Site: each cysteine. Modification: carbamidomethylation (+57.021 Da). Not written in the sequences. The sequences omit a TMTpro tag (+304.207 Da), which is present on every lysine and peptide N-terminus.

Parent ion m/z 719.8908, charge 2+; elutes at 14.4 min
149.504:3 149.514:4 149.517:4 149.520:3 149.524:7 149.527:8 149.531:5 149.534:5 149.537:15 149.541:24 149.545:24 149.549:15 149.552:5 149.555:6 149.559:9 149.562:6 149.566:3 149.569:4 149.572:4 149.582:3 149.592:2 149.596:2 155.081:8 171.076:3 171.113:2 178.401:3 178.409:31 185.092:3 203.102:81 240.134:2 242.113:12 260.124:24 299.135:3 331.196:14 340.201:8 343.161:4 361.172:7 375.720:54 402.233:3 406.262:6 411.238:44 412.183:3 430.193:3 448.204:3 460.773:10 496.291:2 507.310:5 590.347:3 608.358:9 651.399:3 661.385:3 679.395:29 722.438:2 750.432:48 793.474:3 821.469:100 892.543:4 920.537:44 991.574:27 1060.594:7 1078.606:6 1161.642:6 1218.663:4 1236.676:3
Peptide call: TTTAAAVASTGPS - 99%
Modified residues: only the fixed ones | Calculated monoisotopic mass: 1437.7636 Da | Precursor error: +2.4 ppm | Matched intensity: 57% | Bond coverage: 11 of 12 | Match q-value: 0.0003 | Protein's organism: Homo sapiens | Neutral mass: 1437.767 Da | Termini: one end was not made by the enzyme | Residues the ladder does not order: P12-S13
Assignments: 203.102 y2; 260.124 y3; 361.172 y4; 448.204 y5; 406.262 b1; 507.310 b2; 608.358 b3; 679.395 b4; 750.432 b5; 821.469 b6; 920.537 b7; 991.574 b8; 1078.606 b9; 1236.676 b11; 185.092 y2-H2O; 242.113 y3-H2O; 343.161 y4-H2O; 430.193 y5-H2O; 590.347 b3-H2O; 661.385 b4-H2O; 1060.594 b9-H2O; 1161.642 b10-H2O; 1218.663 b11-H2O; 651.399 a4; 722.438 a5; 793.474 a6; 892.543 a7; 155.081 int(GP); 171.113 int(AV)

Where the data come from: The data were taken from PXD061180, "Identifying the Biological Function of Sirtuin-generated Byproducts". The sample material stems from Homo sapiens. Enzyme: trypsin. Instrument = Orbitrap Fusion Lumos; fragmentation = HCD.